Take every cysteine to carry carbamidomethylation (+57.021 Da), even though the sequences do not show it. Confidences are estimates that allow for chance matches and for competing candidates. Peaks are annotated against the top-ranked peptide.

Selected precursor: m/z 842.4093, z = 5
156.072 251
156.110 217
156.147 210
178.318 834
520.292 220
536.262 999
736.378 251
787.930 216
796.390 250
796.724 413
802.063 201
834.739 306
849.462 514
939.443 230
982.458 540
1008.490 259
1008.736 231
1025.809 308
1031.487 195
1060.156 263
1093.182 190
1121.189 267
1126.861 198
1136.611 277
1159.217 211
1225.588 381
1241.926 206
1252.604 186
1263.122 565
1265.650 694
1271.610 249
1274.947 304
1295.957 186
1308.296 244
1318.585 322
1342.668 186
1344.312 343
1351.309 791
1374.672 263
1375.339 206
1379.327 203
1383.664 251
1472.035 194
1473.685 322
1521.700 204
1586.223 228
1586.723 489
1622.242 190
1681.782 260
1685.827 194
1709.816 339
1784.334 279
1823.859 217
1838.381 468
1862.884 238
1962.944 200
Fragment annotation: z(9)++ = 520.292, z(14)++ = 787.930, c(4) = 536.262, c(6) +SI = 736.378, c(7) +L = 849.462, c(10) +TVS = 1136.611, c(11) +E = 1265.650, c(14) +EEW = 1709.816, c(15) +N = 1823.859
Possible identities:
- YFAHSILTVSEEEWNTGQTYTCVVAHEALPNRVTER, fairly confident, 90%
Modified residues: only the fixed ones; Formula: C185H279N51O60S; Calculated monoisotopic mass: 4207.0069 Da; Mass error: +0.8 ppm; Cleavages seen: 9 of 35; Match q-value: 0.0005; From protein: Immunoglobulin mu heavy chain (P0DOX6); Residues: 515-550; Protein's organism: Homo sapiens; Precursor neutral mass: 4207.010 Da; Order not fixed by the main ion series: Y1-H4, S5-I6, T8-S10, E12-W14, T16-C22, V23-E27, A28-R36

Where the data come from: Sampled organism(s): Homo sapiens. Experimental condition: method: Orbitrap Fusion Lumos, trypsin digest, EThcD. Cleavage enzyme: trypsin. The method of fragmentation was EThcD.